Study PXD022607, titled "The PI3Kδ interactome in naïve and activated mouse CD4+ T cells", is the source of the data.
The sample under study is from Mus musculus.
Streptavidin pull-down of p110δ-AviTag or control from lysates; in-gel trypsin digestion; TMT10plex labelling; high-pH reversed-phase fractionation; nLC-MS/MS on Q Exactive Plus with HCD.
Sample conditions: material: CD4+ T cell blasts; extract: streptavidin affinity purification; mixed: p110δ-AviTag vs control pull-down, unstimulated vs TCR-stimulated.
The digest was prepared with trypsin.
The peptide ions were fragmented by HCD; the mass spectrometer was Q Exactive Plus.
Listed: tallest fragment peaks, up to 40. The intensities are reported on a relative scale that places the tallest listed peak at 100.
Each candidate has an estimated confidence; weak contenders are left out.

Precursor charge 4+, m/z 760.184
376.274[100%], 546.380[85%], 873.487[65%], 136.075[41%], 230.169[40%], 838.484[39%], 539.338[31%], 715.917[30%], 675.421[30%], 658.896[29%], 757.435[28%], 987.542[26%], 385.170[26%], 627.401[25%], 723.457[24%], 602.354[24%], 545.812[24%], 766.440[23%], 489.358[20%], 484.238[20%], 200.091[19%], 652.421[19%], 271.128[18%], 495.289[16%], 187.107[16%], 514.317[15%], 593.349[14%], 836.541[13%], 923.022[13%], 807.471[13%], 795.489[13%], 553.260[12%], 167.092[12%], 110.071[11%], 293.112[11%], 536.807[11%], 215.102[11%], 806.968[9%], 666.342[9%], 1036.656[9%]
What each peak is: 110.071 immonium H, 136.075 immonium Y, 187.107 internal VD-CO, 215.102 internal VD, 230.169 tag ion, 293.112 internal YE, 376.274 y1, 489.358 y2, 495.289 b7(2+), 514.317 b3, 536.807 b8-H2O(2+), 545.812 b8(2+), 546.380 y3, 593.349 b9-H2O(2+), 602.354 b9(2+), 627.401 b4, 658.896 b10(2+), 675.421 y4, 715.917 b11(2+), 757.435 b12-H2O(2+), 766.440 b12(2+), 795.489 b6, 806.968 b13-H2O(2+), 807.471 b13-H2O(2+) isotope, 838.484 y5, 873.487 b14(2+), 923.022 b15(2+), 987.542 b16(2+)
Likeliest peptide: [+229.1629]-GQVLPAH[+57.0215]TLLNTVDVELIYEGIK[+229.1629]
Assignment confidence: highly likely
Competing matches: nothing close
Modified residues: a TMT 6/10/11-plex tag on the N-terminus, carbamidomethylation on H7 and a TMT 6/10/11-plex tag on K23 | Monoisotopic mass: 3036.7265 Da | Cleavages seen: 17 of 22 | Precursor neutral mass: 3036.707 Da | Order not fixed by the main ion series: G1-V3, P5-A6, V13-D14